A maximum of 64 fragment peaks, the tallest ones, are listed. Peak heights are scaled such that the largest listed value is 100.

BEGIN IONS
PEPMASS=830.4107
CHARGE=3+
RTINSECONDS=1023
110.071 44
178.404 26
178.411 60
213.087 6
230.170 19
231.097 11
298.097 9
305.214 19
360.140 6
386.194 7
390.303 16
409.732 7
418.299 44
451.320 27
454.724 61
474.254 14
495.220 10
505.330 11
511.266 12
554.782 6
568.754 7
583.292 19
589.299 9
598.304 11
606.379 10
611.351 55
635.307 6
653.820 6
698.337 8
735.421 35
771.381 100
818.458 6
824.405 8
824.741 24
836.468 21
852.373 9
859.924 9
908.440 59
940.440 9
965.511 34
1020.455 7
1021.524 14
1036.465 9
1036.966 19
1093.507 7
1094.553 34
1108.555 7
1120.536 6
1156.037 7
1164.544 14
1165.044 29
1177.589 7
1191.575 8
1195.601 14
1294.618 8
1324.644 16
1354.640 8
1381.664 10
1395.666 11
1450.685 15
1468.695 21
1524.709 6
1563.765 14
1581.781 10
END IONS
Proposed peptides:
* (tmtpro)-ISTETEETEGSLHC(cam)C(cam)K(tmtpro) | 0.99
Modifications: a TMTpro tag on the N-terminus, carbamidomethylation on C14, carbamidomethylation on C15 and a TMTpro tag on K16
Chemical formula: C90[13C]14H171N23[15N]4O38S2
Mass error: +1.3 ppm
Explained intensity: 76%
Bonds covered: 15 of 15
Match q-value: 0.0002
From protein: Ubiquitin carboxyl-terminal hydrolase 15 (USP15, Q9Y4E8)
Location: 620-635
Order not fixed by the main ion series: none
Annotation: [(451.32, "y1"), (611.35, "y2"), (771.38, "y3"), (386.19, "y3++"), (908.44, "y4"), (454.72, "y4++"), (1021.52, "y5"), (511.27, "y5++"), (1108.56, "y6"), (554.78, "y6++"), (583.29, "y7++"), (1294.62, "y8"), (1395.67, "y9"), (698.34, "y9++"), (1524.71, "y10"), (1036.47, "y15++"), (418.30, "b1"), (505.33, "b2"), (606.38, "b3"), (735.42, "b4"), (836.47, "b5"), (965.51, "b6"), (1094.55, "b7"), (1195.60, "b8"), (1324.64, "b9"), (1381.66, "b10"), (1468.70, "b11"), (1581.78, "b12"), (859.92, "b13++"), (818.46, "b5-H2O"), (1177.59, "b8-H2O"), (1450.69, "b11-H2O"), (1563.77, "b12-H2O"), (390.30, "a1"), (824.41, "precursor-H2O+++"), (824.74, "precursor-NH3+++"), (213.09, "internal-TE-H2O"), (231.10, "internal-TE"), (298.10, "internal-HC(cam)"), (360.14, "internal-ETE"), (110.07, "imm(H)"), (305.21, "cleaved tag"), (1036.97, "y15++ M+1")]

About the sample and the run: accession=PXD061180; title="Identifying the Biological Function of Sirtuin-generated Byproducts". The specimen is from Homo sapiens. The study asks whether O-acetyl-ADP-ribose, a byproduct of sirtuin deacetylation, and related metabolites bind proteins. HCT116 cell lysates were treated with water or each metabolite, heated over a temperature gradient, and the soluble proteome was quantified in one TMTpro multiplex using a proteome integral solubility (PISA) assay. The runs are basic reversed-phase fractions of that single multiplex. Sample conditions: strain: HCT116; material: cell lysate; extract: soluble fraction after 48-58 °C heat gradient; multiplexed treatments: water control, O-acetyl-ADP-ribose, ADP-ribose, nicotinamide, NAD, AMP (1 mM each). For digestion, trypsin was used. Spectra were recorded on Orbitrap Fusion Lumos using HCD fragmentation.